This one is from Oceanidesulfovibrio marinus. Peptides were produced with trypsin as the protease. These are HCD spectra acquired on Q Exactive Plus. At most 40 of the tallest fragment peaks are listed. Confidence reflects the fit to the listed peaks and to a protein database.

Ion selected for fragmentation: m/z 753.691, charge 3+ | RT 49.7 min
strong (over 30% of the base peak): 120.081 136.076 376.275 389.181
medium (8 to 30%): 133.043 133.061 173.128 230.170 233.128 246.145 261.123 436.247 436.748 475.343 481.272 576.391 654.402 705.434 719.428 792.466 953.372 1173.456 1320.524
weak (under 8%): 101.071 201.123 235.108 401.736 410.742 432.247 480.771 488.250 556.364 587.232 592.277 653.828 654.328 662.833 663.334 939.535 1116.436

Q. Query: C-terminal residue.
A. Lysine [K].

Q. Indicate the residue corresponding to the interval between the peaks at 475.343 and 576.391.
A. Subtraction gives 101.048, which matches the residue mass of threonine (T) (101.048).

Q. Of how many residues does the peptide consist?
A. Number of residues: 15.

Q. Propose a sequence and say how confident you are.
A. (+229.16)-AMC(+57.02)MDDYGFFSETVK(+229.16) - confident

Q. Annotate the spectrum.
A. imm F at 120.081, imm C(cam) at 133.043, imm Y at 136.076, TV-28 internal at 173.128, TV internal at 201.123, whole tag at 230.170, FS internal at 235.108, y1 at 376.275, b2 at 432.247, y2 at 475.343, y3 at 576.391, b3 at 592.277, y4 at 705.434, y5 at 792.466, y6 at 939.535, b6 at 953.372, b7 at 1116.436, b8 at 1173.456, b9 at 1320.524